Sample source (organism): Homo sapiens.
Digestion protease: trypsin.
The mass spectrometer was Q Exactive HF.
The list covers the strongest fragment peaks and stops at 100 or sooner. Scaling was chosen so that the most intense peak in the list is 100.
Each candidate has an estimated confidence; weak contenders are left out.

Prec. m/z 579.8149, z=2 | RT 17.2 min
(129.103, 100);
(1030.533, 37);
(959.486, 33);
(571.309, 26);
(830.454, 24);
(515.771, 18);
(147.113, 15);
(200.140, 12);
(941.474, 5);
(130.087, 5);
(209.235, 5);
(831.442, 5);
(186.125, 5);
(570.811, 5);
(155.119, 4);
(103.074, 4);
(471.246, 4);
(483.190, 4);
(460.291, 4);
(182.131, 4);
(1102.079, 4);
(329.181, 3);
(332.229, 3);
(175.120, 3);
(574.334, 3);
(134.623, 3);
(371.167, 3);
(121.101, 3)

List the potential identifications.
KAEGAQNQGKK
Match probability: 99%
Alternatives: n/a

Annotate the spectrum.
129.103: y1-H2O
130.087: y1-NH3
147.113: y1
182.131: b2-H2O
186.125: internal-GK
200.140: b2
329.181: b3
332.229: y3
371.167: internal-QNQ
460.291: y4
471.246: y9-H2O 2+
515.771: y10 2+
570.811: parent-H2O 2+
571.309: parent-NH3 2+
574.334: y5
830.454: y8
941.474: y9-H2O
959.486: y9
1030.533: y10

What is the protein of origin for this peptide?
Ribosome-binding protein 1 (RRBP1, Q9P2E9), residues 261 to 271.

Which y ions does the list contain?
y1, y3, y4, y5, y8, y9 and y10.

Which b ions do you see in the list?
b2 and b3.